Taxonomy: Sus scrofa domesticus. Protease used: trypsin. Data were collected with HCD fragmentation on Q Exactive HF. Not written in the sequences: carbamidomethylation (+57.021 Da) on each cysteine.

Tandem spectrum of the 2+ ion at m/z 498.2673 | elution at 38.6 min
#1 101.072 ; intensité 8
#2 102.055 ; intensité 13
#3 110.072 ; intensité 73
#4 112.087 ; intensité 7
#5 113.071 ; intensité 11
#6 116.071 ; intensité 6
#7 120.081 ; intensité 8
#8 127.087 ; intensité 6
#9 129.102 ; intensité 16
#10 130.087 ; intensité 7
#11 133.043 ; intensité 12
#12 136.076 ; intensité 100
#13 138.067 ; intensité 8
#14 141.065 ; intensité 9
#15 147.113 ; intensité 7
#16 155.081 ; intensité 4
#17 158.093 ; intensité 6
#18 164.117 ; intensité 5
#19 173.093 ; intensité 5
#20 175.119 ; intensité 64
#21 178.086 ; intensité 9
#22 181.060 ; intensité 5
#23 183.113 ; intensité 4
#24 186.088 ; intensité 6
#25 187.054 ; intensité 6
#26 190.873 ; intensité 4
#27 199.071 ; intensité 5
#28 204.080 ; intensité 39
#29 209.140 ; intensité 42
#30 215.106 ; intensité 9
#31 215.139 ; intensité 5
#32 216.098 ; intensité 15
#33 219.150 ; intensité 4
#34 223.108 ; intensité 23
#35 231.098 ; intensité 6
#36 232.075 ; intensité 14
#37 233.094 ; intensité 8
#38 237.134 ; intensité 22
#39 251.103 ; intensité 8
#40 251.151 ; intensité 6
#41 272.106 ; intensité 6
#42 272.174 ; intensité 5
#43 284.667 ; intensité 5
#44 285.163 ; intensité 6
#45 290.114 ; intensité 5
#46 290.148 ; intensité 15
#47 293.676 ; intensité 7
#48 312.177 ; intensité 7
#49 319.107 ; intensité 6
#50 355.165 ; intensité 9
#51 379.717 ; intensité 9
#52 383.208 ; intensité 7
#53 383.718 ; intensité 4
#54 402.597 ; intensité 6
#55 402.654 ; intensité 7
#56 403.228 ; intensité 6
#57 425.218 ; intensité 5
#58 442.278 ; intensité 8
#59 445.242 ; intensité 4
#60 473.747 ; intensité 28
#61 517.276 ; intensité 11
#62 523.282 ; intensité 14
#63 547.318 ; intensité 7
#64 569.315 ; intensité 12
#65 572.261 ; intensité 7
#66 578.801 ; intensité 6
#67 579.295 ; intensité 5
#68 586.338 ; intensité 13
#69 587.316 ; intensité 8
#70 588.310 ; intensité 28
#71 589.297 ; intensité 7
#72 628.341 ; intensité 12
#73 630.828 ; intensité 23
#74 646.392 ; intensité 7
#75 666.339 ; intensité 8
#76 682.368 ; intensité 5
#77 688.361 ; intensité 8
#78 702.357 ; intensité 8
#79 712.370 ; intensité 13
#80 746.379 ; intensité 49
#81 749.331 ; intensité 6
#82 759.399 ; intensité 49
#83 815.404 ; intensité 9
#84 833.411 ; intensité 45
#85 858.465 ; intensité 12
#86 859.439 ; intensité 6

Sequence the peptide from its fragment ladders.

The precursor at m/z 498.2673 with charge 2+ has a neutral mass of 994.520 Da.

y ladder (C-terminus first), start = water + proton (19.018):
y1 175.119: +156.101 = R
y2 290.148: +115.029 = D
y ion 589.297: +299.149 = possibly L/I + W (order not shown)
y ion 688.361: +99.064 = V
y ion 759.399: +71.038 = A
y ion 858.465: +99.066 = V
The last y ion falls 137.06 short of MH+, which corresponds to H

That gives HVAV{299.149}DR; these steps do not settle the rest.

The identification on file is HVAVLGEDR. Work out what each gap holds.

The gap of 299.149 is LGE, calculated 299.148.
Total: 994.520 Da calculated, 994.520 Da from the precursor.

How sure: 0.99
Matched peaks: {"imm E": 102.06, "imm H": 110.07, "imm R-NH3": 112.09, "y1-NH3": 158.09, "y1": 175.12, "a2": 209.14, "b2": 237.13, "y2": 290.15, "y5-NH3": 572.26, "y5": 589.30, "y6": 688.36, "y7": 759.40, "y8": 858.47}
Probably mixed in: YSGTANLDR (2+), giving b2 251.10, y3 403.23, y4 517.28, y5 588.31, y7 746.38, y8 833.41